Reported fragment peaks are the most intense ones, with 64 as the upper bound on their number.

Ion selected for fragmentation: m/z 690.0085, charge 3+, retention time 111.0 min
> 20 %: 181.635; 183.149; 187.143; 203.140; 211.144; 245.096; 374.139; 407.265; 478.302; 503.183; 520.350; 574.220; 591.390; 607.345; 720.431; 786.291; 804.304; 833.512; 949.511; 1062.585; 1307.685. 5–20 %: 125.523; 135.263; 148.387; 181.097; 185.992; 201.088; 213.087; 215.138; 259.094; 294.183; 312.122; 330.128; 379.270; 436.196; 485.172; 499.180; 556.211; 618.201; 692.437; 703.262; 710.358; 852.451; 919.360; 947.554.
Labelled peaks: 720.431 (b7); 1062.585 (b10); 407.265 (b4); 833.512 (b8); 503.183 (int PM[Oxidation]EE); 374.139 (int PM[Oxidation]E); 607.345 (int PPVLAE); 520.350 (b5); 591.390 (b6); 245.096 (int PM[Oxidation]); 203.140 (y2); 574.220 (int PM[Oxidation]EEA); 211.144 (b2); 183.149 (a2); 478.302 (int PPVLA); 187.143 (int TI-28); 213.087 (int DP); 294.183 (int PPV); 703.262 (int PM[Oxidation]EEAE); 947.554 (b9); 201.088 (int AE); 379.270 (a4); 330.128 (int EEA); 215.138 (int TI); 692.437 (a7); 259.094 (int EE); 312.122 (int EEA-18)
Call: IPPVLAELNDPM[Oxidation]EEAETIA 99%
Chemical formula: C90H146N20O33S; Precursor error: -2.2 ppm; Matched intensity: 76%; Bonds covered: 9 of 18; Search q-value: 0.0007; Observed mass: 2067.004 Da; Termini: one end was not made by the enzyme

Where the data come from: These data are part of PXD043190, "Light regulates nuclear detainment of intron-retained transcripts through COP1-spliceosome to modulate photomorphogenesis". The specimen is from Arabidopsis thaliana. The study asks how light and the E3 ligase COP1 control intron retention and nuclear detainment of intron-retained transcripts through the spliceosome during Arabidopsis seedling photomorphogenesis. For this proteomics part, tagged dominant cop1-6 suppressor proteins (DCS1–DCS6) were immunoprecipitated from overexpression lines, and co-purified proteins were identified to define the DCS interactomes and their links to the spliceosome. Recorded for this sample: genotype: DCS2 overexpression (YFP tag); treatment: immunoprecipitation bait DCS2 (YFP tag). The digesting enzyme was trypsin. Fragmentation: HCD; instrument: Orbitrap Fusion.